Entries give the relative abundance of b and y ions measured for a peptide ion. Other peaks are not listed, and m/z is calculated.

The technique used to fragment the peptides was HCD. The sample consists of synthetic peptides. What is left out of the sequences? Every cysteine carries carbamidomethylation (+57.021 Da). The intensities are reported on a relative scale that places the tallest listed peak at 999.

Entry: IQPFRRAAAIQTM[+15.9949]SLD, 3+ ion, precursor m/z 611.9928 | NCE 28
134.045: 131 y1, 242.150: 66 b2,
247.129: 131 y2, 334.161: 40 y3,
486.271: 34 b4, 506.296: 17 b9++,
562.838: 94 b10++, 626.867: 367 b11++,
677.391: 347 b12++, 748.388: 31 y13++,
750.909: 498 b13++, 794.425: 999 b14++,
796.914: 166 y14++, 850.967: 102 b15++

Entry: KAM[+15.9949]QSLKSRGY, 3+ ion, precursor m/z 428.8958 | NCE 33
182.081: 79 y1, 305.669: 64 y5++,
395.204: 60 y3, 402.226: 273 b7++,
469.756: 97 y8++, 475.233: 78 b4,
482.236: 895 y4, 543.274: 181 y9++,
562.265: 111 b5, 578.793: 460 y10++,
610.331: 999 y5, 723.415: 195 y6,
810.447: 292 y7, 938.505: 255 y8

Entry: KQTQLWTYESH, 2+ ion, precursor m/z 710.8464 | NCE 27
156.077: 999 y1, 243.109: 789 y2,
257.161: 184 b2, 358.208: 84 b3,
372.151: 212 y3, 443.743: 9 b7++,
486.267: 53 b4, 532.246: 3 y8++,
535.215: 236 y4, 589.796: 5 b9++,
599.351: 153 b5, 633.312: 11 b10++,
636.262: 383 y5, 646.799: 56 y10++,
785.430: 120 b6, 822.342: 321 y6,
886.478: 74 b7, 935.426: 164 y7,
1049.542: 58 b8, 1063.484: 59 y8,
1164.532: 286 y9, 1178.584: 129 b9,
1265.616: 91 b10, 1292.591: 37 y10

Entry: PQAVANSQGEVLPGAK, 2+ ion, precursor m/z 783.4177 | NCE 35
147.113: 77 y1, 218.150: 38 y2,
226.119: 611 b2, 275.171: 74 y3,
297.156: 588 b3, 372.224: 999 y4,
396.224: 164 b4, 467.261: 30 b5,
485.308: 168 y5, 584.377: 37 y6,
770.441: 94 y8, 898.499: 49 y9,
982.459: 45 b10, 985.531: 91 y10,
1081.527: 54 b11, 1099.574: 100 y11,
1170.611: 162 y12, 1269.680: 49 y13,
1340.717: 92 y14

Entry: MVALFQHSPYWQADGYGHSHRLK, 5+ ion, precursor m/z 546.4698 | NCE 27
147.113: 51 y1, 231.116: 131 b2,
302.153: 90 b3, 389.228: 24 y6++,
415.237: 28 b4, 417.738: 50 y7++,
457.731: 37 b8++, 499.270: 42 y8++,
506.258: 45 b9++, 527.781: 365 y9++,
573.278: 31 y14+++, 585.294: 477 y10++,
587.789: 86 b10++, 620.813: 999 y11++,
640.389: 37 y5, 680.326: 56 y17+++,
680.829: 83 b11++, 684.842: 226 y12++,
777.882: 40 y13++, 914.455: 39 b8,
1174.571: 93 b10

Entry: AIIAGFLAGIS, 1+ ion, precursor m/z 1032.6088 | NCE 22
298.213: 6 b3, 347.193: 6 y4,
369.250: 19 b4, 426.271: 35 b5,
573.340: 367 b6, 607.345: 25 y6,
664.366: 48 y7, 686.424: 391 b7,
735.404: 69 y8, 757.461: 504 b8,
814.482: 999 b9, 848.488: 41 y9,
927.566: 948 b10

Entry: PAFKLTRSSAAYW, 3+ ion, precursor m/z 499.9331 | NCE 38
169.097: 888 b2, 205.097: 999 y1,
316.166: 197 b3, 368.160: 147 y2,
407.750: 34 b7++, 444.261: 48 b4,
451.266: 24 b8++, 494.782: 170 b9++,
530.301: 322 b10++, 557.345: 38 b5,
565.819: 217 b11++, 647.351: 9 b12++,
658.392: 7 b6, 814.493: 14 b7,
901.525: 7 b8, 988.557: 17 b9,
1054.532: 6 y9, 1059.595: 85 b10,
1130.632: 211 b11

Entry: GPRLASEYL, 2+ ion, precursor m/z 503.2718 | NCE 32
132.102: 222 y1, 155.081: 6 b2,
291.672: 4 b6++, 295.165: 171 y2,
311.183: 32 b3, 356.193: 21 b7++,
424.267: 19 b4, 495.304: 63 b5,
582.336: 84 b6, 711.378: 999 b7,
851.462: 5 y7, 874.442: 270 b8